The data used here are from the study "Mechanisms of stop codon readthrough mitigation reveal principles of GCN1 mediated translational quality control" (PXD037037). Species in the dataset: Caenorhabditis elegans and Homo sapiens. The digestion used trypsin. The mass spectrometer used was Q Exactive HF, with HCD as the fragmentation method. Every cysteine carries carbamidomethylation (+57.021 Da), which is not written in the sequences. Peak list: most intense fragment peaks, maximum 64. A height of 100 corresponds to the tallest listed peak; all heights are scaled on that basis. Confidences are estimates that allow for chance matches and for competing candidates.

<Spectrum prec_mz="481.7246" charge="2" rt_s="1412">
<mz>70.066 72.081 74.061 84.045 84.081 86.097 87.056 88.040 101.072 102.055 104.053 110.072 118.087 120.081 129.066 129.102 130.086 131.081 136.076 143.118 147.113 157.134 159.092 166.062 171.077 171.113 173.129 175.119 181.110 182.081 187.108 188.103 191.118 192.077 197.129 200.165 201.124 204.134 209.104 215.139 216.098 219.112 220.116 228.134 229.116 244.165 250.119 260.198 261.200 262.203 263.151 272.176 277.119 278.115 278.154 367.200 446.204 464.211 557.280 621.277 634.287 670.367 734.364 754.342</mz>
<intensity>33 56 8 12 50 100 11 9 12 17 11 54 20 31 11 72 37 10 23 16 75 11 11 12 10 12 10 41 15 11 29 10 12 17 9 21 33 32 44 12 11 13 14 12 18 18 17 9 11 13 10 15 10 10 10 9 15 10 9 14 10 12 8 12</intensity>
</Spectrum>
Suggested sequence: AHFEEAMK (confidence 0.98)
Mods: none
Formula: C42H63N11O13S
Neutral mass: 961.435 Da
Order not fixed by the main ion series: F3-A6
Explained peaks: immonium E-H2O at 84.045; immonium K-NH3 at 84.081; immonium E at 102.055; immonium M at 104.053; immonium H at 110.072; immonium F at 120.081; y1-H2O at 129.102; y1-NH3 at 130.086; y1 at 147.113; a2 at 181.110; b2 at 209.104; y2 at 278.154; y7(2+) at 446.204; y6 at 754.342